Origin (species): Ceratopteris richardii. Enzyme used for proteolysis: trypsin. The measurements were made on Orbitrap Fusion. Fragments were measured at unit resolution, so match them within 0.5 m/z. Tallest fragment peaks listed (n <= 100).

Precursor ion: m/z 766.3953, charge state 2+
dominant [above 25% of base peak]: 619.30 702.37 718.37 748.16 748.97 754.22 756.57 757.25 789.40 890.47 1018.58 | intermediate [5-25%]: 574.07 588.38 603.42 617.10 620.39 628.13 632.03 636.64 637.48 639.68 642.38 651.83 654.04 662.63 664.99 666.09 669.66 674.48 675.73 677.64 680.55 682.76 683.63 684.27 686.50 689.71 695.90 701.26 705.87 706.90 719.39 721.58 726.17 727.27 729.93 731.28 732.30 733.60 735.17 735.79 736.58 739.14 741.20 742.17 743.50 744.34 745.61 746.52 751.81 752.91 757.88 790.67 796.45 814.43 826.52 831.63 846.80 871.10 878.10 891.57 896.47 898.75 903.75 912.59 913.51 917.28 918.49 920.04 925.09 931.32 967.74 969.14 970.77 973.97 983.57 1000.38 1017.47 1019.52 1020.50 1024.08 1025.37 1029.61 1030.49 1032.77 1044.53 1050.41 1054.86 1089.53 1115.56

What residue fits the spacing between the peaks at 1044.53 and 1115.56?
gap=71.03; residue=alanine (A); residue mass=71.04

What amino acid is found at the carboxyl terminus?
The residue is arginine (R).

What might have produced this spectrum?
IAEEAGATAVMALER
P(correct): 99%

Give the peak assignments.
619.30 → y5
620.39 → y5 13C
642.38 → b7
718.37 → y6
719.39 → y6 13C
757.25 → prec-H2O(2+)
789.40 → y7
814.43 → b9
890.47 → y8
891.57 → y8 13C
1018.58 → y10
1019.52 → y10 13C
1044.53 → b11
1089.53 → y11
1115.56 → b12

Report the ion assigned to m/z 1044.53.
m/z: 1044.53 | Ion: b11 | Description: the first 11 residues (IAEEAGATAVM), charge 1+

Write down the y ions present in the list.
y5, y6, y7, y8, y10 and y11.